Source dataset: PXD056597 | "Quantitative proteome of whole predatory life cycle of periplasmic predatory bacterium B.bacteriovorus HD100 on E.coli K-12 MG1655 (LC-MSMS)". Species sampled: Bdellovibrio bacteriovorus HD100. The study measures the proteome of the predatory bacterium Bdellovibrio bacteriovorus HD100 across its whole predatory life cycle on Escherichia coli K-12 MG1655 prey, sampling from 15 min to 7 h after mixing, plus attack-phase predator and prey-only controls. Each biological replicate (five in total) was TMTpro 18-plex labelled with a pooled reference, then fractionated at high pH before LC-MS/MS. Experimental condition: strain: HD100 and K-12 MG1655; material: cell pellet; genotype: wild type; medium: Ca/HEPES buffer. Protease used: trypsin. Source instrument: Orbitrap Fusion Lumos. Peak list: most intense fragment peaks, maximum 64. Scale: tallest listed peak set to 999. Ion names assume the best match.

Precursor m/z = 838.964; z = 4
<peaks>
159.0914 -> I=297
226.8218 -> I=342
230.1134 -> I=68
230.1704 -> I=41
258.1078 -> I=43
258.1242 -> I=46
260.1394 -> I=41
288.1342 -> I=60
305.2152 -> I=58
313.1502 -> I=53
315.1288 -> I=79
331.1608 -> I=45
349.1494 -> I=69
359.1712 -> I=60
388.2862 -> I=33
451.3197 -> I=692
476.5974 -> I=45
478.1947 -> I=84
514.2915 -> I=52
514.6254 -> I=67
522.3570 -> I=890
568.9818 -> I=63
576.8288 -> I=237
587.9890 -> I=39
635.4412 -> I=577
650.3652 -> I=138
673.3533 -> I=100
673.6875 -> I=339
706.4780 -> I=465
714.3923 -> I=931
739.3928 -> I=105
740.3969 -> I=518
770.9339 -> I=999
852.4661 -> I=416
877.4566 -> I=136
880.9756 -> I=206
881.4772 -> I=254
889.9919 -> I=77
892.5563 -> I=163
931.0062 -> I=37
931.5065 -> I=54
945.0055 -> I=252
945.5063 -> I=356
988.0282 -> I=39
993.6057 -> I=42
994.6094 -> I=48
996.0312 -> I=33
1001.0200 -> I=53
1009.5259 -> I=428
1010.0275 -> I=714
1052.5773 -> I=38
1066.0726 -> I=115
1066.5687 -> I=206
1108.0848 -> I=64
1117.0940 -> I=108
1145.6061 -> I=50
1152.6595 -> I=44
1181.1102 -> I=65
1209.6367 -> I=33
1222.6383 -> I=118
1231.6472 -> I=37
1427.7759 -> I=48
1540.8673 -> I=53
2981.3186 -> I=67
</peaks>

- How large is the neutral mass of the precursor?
  From (m/z − 1.00728) × 4 we get 3351.827 Da.

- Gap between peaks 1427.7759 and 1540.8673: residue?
  A residue mass of 113.0841, that of leucine or isoleucine (L/I), matches the observed gap of 113.0914.

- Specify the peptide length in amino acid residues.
  It contains 22 residues.

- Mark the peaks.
  451.32: y1, 522.36: y2, 635.44: y3, 706.48: y4, 892.56: y5, 993.61: y6, 1152.66: b5, 576.83: b5++, 650.37: b6++, 1427.78: b7, 714.39: b7++, 1540.87: b8, 770.93: b8++, 852.47: b9++, 880.98: b10++, 945.01: b11++, 1009.53: b12++, 1066.07: b13++, 1001.02: b12-NH3++, 1108.08: b14-NH3++, 1222.64: b17-NH3++, 230.11: internal TGA, 258.11: internal QE, 258.12: internal WA, 260.14: internal TW-CO, 288.13: internal TW, 315.13: internal GQE, 331.16: internal TGAT, 349.15: internal YGQ, 359.17: internal ATW, 478.19: internal YGQE, 159.09: imm W, 305.22: whole tag, 881.48: b10++ isotope, 945.51: b11++ isotope, 994.61: y6 isotope, 1010.03: b12++ isotope, 1066.57: b13++ isotope

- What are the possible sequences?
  {"(tmtpro)-K(tmtpro)GENDFQIYGQEITGATWALAK(tmtpro)": "confident"}